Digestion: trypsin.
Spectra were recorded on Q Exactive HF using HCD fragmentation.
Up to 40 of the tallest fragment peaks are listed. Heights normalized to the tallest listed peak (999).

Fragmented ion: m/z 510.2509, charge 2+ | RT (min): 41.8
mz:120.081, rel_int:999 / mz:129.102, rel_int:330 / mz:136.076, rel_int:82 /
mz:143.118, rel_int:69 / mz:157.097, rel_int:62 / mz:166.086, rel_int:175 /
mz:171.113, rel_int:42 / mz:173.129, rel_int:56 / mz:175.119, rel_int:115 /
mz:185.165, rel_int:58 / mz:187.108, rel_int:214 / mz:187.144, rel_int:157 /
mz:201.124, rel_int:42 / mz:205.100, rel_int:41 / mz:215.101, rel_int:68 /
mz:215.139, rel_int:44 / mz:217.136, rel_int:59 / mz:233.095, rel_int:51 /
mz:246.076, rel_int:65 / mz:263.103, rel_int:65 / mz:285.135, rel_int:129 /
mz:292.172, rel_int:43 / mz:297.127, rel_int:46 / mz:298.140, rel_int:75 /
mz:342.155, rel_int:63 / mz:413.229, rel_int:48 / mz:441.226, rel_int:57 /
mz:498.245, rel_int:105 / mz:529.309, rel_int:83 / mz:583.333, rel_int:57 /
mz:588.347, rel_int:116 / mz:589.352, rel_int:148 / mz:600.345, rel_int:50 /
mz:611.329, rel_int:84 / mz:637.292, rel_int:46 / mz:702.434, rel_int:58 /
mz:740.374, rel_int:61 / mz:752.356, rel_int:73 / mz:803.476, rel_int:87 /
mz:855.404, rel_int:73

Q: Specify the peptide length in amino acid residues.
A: 9 residues.

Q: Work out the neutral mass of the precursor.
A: A neutral mass of 1018.487 Da follows from (m/z − 1.00728) × 2.

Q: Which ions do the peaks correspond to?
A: 166.086 = y(1), 157.097 = b(2), 441.226 = b(4), 498.245 = b(5), 611.329 = b(6), 740.374 = b(7), 263.103 = y(2)-17, 129.102 = a(2), 413.229 = a(4), 583.333 = a(6), 143.118 = int. GI-28, 171.113 = int. GI, 285.135 = int. FH, 342.155 = int. FHG, 120.081 = imm. F

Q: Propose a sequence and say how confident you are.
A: GVFHGIENF (confident, 99%)

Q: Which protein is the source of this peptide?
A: Glutamate dehydrogenase 1, mitochondrial (Glud1, P26443), residues 275 to 283.